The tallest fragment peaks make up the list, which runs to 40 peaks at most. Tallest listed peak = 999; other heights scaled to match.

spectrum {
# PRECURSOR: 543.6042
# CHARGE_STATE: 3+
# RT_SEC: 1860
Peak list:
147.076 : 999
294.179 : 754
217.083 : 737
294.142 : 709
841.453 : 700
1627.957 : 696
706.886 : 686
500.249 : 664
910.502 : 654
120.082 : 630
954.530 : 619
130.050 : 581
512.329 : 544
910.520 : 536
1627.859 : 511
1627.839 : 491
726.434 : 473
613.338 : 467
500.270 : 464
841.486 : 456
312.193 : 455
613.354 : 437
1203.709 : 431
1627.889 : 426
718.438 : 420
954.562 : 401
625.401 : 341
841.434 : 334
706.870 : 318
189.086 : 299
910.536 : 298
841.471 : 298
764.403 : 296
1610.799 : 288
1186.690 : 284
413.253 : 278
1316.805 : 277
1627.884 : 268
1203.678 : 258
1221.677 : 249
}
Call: TDEDTIIDIITHRS
How sure: firm
Mods: none; Chemical formula: C68H113N19O27; Bond coverage: 7 of 13; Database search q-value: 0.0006; From protein: Annexin A6 (ANXA6, P08133); Organism: Homo sapiens; Neutral mass: 1627.791 Da; Residues the ladder does not order: E3-I6, T11-S14
Fragment assignments:
189.086 a2
217.083 b2
500.249 y4
613.338 y5
706.870 y12++
726.434 y6
764.403 y13++
841.453 y7
954.530 y8

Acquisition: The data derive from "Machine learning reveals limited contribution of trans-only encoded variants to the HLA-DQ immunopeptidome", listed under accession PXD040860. Derived from Homo sapiens. The sample: run type: fraction series; strain: IHW09060; material: HLA-homozygous B lymphoblastoid cells; medium: RPMI with 15% fetal bovine serum and sodium pyruvate; extract: HLA-DQ-bound peptides (SPVL3 antibody affinity eluate); fraction: RP-HPLC fraction 24. Prep note: protease digestion skipped. Analysis was carried out on TripleTOF 5600.